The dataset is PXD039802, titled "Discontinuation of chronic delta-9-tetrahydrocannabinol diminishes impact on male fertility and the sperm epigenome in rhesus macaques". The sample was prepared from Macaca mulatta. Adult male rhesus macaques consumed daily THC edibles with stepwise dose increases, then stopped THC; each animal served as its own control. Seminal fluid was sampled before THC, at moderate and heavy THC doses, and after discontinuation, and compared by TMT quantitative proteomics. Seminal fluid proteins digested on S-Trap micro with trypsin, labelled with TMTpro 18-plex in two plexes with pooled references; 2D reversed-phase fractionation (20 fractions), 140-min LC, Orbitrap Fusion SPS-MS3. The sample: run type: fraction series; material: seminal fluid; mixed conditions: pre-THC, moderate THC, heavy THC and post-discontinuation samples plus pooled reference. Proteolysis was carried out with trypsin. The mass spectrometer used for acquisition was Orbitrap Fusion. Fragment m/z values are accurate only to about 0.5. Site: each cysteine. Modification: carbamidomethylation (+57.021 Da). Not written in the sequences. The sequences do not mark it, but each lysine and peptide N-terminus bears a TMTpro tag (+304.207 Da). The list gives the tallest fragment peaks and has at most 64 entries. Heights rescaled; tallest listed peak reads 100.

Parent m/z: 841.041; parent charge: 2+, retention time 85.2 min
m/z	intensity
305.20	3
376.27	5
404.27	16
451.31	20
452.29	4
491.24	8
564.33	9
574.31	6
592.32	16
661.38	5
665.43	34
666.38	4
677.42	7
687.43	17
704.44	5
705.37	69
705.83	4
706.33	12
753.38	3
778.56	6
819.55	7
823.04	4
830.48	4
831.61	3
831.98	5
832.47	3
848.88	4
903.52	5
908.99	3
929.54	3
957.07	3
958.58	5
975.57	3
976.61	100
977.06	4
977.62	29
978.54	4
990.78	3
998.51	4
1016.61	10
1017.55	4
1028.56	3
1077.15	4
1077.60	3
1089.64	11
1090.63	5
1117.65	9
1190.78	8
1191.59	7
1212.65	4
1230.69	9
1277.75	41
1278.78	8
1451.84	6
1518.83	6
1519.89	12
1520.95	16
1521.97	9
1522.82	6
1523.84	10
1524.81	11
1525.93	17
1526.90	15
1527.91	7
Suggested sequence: VSTLPTITLK (confidence 0.99)
Chemical formula: C65[13C]14H139N13[15N]4O21; Matched intensity: 66%; Backbone bonds with an ion: 8 of 9; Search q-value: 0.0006; Measured neutral mass: 1680.067 Da
Ion assignments: y6+ at 976.61 | b4+ at 705.37 | y9+ at 1277.75 | y3+ at 665.43 | y1+ at 451.31 | b4-H2O+ at 687.43 | b3+ at 592.32 | b1+ at 404.27 | y7+ at 1089.64 | b7+ at 1016.61 | y2+ or a3+ at 564.33 | b8+ at 1117.65 | b9+ at 1230.69 | y8+ at 1190.78 | y9+ iso1 at 1278.78 | b2+ at 491.24 | a4+ at 677.42 | y8+ iso1 at 1191.59 | b3-H2O+ at 574.31 | y4+ at 778.56 | a1+ at 376.27 | y6-H2O+ at 958.58 | b6+ at 903.52 | parent-H2O++ at 831.98 | y7+ iso1 at 1090.63 | b7-H2O+ at 998.51 | b9-H2O+ at 1212.65 | y1+ iso1 at 452.29 | y3+ iso1 at 666.38 | b7+ iso1 at 1017.55